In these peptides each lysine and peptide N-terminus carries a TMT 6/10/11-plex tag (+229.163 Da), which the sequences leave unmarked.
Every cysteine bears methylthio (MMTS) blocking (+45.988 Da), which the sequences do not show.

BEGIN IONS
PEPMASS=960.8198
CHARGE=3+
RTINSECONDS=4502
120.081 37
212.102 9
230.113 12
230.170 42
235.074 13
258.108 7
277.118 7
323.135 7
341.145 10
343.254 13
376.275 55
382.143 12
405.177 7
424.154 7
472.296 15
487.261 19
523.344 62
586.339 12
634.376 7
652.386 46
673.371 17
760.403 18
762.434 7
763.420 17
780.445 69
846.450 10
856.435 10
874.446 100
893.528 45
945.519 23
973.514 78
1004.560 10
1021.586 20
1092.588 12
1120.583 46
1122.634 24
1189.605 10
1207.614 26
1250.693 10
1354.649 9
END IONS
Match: IEGGSSNVFSM(+15.99)FEQTQIQEFK [0.99]
Modifications: oxidation on M11
Formula: C122[13C]8H200N28[15N]2O41S
Matched intensity: 96%
Cleavages seen: 18 of 20
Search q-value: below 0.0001
Neutral mass: 2879.438 Da
Identified fragments: 376.275 [y1]; 523.344 [y2]; 652.386 [y3]; 780.445 [y4]; 893.528 [y5]; 1021.586 [y6]; 1122.634 [y7]; 1250.693 [y8]; 343.254 [b1]; 472.296 [b2]; 586.339 [b4]; 673.371 [b5]; 760.403 [b6]; 874.446 [b7]; 973.514 [b8]; 1120.583 [b9]; 1207.614 [b10]; 1354.649 [b11]; 634.376 [y3-H2O]; 762.434 [y4-H2O]; 763.420 [y4-NH3]; 1004.560 [y6-NH3]; 856.435 [b7-H2O]; 1189.605 [b10-H2O]; 846.450 [a7]; 945.519 [a8]; 1092.588 [a9]; 212.102 [internal-QT-H2O]; 230.113 [internal-QT]; 235.074 [internal-SM(+15.99)]; 258.108 [internal-EQ]; 277.118 [internal-FE]; 382.143 [internal-FSM(+15.99)]; 405.177 [internal-FEQ]; 424.154 [internal-M(+15.99)FE]; 120.081 [immonium F]; 230.170 [whole tag]

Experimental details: Sample: Mus musculus. Experimental condition: strain: C57BL/6J; material: quadriceps muscle; extract: TiO2 phosphopeptide enrichment (acetyl-lysine flow-through); sex: female; mixed groups: young, aged, aged + Corylin, pooled reference. The digest was prepared with trypsin. Which instrument? Orbitrap Fusion Lumos.